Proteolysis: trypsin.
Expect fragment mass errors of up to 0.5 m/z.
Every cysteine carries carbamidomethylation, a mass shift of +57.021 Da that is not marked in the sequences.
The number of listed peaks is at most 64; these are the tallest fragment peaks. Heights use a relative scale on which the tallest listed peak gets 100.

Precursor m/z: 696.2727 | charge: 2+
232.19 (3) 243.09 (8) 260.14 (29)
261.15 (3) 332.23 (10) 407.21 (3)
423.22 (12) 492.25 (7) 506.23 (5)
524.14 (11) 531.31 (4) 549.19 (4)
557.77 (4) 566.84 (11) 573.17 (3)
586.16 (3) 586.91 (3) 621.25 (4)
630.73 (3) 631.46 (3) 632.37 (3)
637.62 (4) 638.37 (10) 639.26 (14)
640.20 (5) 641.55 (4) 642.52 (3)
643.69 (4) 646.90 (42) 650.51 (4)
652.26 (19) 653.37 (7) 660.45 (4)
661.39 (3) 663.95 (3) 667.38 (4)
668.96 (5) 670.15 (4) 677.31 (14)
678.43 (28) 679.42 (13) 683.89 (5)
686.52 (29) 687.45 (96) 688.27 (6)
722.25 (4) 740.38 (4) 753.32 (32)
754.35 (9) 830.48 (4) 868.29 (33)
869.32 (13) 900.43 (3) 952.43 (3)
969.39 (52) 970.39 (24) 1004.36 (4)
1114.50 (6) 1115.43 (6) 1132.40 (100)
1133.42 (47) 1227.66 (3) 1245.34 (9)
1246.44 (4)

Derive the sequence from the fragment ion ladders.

A neutral mass of 1390.531 Da follows from the precursor at m/z 696.2727 with charge 2+.

Starting from water plus a proton (19.018), the y series reads from the C-terminus:
y? 332.23: +313.21 = residues left unassigned
y? 492.25: +160.02 = C(+57.02)
y? 652.26: +160.01 = C(+57.02)
y? 753.32: +101.06 = T
y? 868.29: +114.97 = D
y? 969.39: +101.10 = T
y? 1132.40: +163.01 = Y
Whole peptide (MH+) minus the last y ion: 259.14 = a gap (could be C(+57.02) + V, or K/Q + M, in either order)

In the b series, reading runs from the N-terminus and begins at a proton (1.007):
b2 260.14: +259.13 = a gap (could be C(+57.02) + V, or K/Q + M, in either order)
b3 423.22: +163.08 = Y
b4 524.14: +100.92 = T
b5 639.26: +115.12 = D
b6 740.38: +101.12 = T
b7 900.43: +160.05 = C(+57.02)
b? 1245.34: +344.91 = residues left unassigned
MH+ - H2O - last b ion: 128.19 = K/Q

Joining the ladders at b 1245.34 and y 332.23: 185.02 = a gap (could be A + N, or G + K/Q, in either order)

Partial sequence: [259.13 Da]YTDTCC[185.02 Da](K/Q).

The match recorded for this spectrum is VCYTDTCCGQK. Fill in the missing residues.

Gap 259.13 -> VC[Carbamidomethyl] (259.099)
Gap 185.02 -> GQ (185.080)
The whole peptide comes to 1390.532 Da, against 1390.531 measured.

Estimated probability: 99%
Peak labels:
332.23  y3
492.25  y4
652.26  y5
753.32  y6
868.29  y7
969.39  y8
1132.40  y9
566.84  y9++
646.90  y10++
260.14  b2
423.22  b3
524.14  b4
639.26  b5
740.38  b6
900.43  b7
1245.34  b10
952.43  y8-NH3
1114.50  y9-H2O
1115.43  y9-NH3
506.23  b4-H2O
621.25  b5-H2O
722.25  b6-H2O
232.19  a2
687.45  parent-H2O++
640.20  b5 13C
653.37  y5 13C
754.35  y6 13C
869.32  y7 13C
970.39  y8 13C
1133.42  y9 13C
1246.44  b10 13C